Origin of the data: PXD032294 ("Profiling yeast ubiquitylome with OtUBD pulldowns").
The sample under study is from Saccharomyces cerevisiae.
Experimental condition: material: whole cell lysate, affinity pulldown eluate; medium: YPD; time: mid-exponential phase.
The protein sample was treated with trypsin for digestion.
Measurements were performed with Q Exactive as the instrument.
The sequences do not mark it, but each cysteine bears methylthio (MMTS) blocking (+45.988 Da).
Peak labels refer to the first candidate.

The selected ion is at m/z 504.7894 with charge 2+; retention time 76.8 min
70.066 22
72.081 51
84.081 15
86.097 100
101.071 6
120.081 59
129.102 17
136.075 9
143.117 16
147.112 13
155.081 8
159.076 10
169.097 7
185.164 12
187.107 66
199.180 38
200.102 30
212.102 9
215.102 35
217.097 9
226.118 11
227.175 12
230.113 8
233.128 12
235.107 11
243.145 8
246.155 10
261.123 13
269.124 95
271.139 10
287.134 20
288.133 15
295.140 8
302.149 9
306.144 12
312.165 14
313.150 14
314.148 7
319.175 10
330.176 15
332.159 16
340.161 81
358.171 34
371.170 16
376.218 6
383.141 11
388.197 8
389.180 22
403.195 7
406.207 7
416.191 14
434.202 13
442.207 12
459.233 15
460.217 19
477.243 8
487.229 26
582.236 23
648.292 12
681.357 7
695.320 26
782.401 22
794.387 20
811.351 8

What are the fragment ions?
y1 +K 147.112, y3 +TQ 376.218, y6 +SFA 681.357, y7 +T 782.401, b2 +LL 227.175, y1-H2O 129.102, a2 199.180, internal-SFA-H2O 288.133, internal-SFA 306.144, imm. K-NH3 84.081, imm. L/I 86.097, imm. Q 101.071, imm. F 120.081

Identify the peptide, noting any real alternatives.
#1 LLTSFATQK (98%)
Likely co-fragmented peptide: DVVLAQSCK, 2+, precursor 504.75. Ions: b2 215.102, y3 383.141, y5 582.236, y6 695.320, y7 794.387